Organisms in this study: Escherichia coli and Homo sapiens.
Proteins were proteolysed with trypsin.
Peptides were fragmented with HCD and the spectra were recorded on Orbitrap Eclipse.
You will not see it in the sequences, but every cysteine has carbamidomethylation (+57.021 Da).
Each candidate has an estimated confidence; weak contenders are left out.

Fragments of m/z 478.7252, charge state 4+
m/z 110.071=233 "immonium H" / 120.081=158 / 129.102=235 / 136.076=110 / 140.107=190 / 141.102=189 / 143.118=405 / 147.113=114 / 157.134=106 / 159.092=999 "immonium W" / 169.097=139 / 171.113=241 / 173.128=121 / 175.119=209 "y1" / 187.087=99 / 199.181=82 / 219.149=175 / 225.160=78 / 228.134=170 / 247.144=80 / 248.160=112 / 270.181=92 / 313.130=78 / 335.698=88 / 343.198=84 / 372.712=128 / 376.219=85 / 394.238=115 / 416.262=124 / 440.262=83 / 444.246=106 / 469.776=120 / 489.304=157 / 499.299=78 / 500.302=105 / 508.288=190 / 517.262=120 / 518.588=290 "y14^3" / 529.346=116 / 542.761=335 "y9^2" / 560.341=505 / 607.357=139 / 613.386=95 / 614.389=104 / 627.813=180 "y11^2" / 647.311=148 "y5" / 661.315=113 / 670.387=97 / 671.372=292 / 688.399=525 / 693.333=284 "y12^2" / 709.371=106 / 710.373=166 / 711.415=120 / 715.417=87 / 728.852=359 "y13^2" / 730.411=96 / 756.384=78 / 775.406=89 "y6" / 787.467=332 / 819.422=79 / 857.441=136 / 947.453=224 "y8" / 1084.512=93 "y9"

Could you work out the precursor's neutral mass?
Taking the proton mass 1.00728 off the m/z and then multiplying by 4 gives 1910.872 Da.

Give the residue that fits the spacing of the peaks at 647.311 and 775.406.
gap=128.095; residue=lysine (K); residue mass=128.095

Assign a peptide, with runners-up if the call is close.
1. DGWPAMGIHGDKSQQER (99%)
Likely also present: GLVQALQTK (2+), giving y1 147.113, b2 171.113, y2 248.160, b3 270.181, y3 376.219, y4 489.304, y5 560.341, y6 688.399, y7 787.467